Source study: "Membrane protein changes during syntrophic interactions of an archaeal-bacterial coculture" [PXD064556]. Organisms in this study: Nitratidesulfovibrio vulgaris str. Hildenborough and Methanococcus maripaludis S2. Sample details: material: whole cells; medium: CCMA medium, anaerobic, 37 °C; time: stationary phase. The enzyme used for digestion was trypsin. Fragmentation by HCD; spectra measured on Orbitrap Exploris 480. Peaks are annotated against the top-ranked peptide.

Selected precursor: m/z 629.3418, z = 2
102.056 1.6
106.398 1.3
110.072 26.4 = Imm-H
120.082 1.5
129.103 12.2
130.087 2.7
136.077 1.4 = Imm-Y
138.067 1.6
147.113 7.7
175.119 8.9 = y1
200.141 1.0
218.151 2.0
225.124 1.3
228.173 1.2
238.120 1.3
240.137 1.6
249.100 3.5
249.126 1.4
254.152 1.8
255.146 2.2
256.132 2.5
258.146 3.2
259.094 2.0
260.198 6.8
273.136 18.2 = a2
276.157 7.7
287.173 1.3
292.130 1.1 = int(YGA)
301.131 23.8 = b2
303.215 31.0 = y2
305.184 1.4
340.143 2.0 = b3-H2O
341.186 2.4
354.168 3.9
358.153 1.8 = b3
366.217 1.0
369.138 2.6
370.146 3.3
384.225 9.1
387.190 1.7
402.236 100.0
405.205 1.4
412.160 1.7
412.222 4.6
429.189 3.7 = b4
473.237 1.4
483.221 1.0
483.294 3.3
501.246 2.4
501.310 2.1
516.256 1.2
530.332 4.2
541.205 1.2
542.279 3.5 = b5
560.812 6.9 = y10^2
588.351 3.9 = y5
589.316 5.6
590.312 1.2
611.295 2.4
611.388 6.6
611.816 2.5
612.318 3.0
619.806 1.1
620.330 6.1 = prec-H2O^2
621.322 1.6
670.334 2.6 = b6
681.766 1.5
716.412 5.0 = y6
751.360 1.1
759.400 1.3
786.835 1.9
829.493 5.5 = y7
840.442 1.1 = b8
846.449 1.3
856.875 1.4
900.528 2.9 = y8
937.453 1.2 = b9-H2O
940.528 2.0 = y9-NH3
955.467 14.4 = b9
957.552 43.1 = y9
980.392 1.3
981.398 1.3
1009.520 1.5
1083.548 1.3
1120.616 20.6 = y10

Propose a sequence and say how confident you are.
HYGALQGLDKR, 99%

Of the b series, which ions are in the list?
b2, b3, b4, b5, b6, b8 and b9.